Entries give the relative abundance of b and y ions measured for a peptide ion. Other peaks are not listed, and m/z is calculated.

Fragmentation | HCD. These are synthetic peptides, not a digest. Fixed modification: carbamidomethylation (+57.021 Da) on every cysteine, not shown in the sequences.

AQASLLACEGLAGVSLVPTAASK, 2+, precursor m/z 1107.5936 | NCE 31
- 1743.931 = 2 [y_18+]
- 1630.847 = 7 [y_17+]
- 1559.810 = 6 [y_16+]
- 1399.779 = 4 [y_15+]
- 1270.737 = 7 [y_14+]
- 1213.715 = 2 [y_13+]
- 1114.556 = 2 [b_11+]
- 1100.631 = 10 [y_12+]
- 1029.594 = 13 [y_11+]
- 1001.472 = 2 [b_10+]
- 972.572 = 3 [y_10+]
- 944.451 = 2 [b_9+]
- 873.504 = 14 [y_9+]
- 815.408 = 1 [b_8+]
- 786.472 = 3 [y_8+]
- 673.388 = 12 [y_7+]
- 655.377 = 4 [b_7+]
- 584.340 = 5 [b_6+]
- 574.320 = 100 [y_6+]
- 477.267 = 2 [y_5+]
- 471.256 = 4 [b_5+]
- 376.219 = 6 [y_4+]
- 358.172 = 3 [b_4+]
- 305.182 = 7 [y_3+]
- 271.140 = 6 [b_3+]
- 234.145 = 5 [y_2+]
- 200.103 = 10 [b_2+]
- 147.113 = 2 [y_1+]

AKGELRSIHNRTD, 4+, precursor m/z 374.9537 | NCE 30
- 842.411 = 3 [y_7+]
- 755.379 = 2 [y_6+]
- 649.334 = 76 [y_11++]
- 642.295 = 19 [y_5+]
- 620.823 = 9 [y_10++]
- 556.302 = 35 [y_9++]
- 505.237 = 63 [y_4+]
- 499.760 = 5 [y_8++]
- 499.287 = 2 [b_5+]
- 496.785 = 2 [b_9++]
- 475.923 = 15 [y_12+++]
- 433.225 = 100 [y_11+++]
- 428.256 = 3 [b_8++]
- 421.709 = 1 [y_7++]
- 391.194 = 7 [y_3+]
- 386.203 = 2 [b_4+]
- 371.714 = 3 [b_7++]
- 371.204 = 29 [y_9+++]
- 321.651 = 29 [y_5++]
- 235.092 = 2 [y_2+]
- 200.139 = 4 [b_2+]
- 134.045 = 3 [y_1+]

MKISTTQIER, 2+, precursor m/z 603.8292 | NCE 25
- 1075.611 = 5 [y_9+]
- 947.516 = 100 [y_8+]
- 834.432 = 79 [y_7+]
- 747.400 = 14 [y_6+]
- 646.352 = 10 [y_5+]
- 545.304 = 2 [y_4+]
- 538.309 = 26 [y_9++]
- 460.259 = 5 [b_4+]
- 373.227 = 33 [b_3+]
- 304.162 = 2 [y_2+]
- 260.143 = 50 [b_2+]
- 175.119 = 5 [y_1+]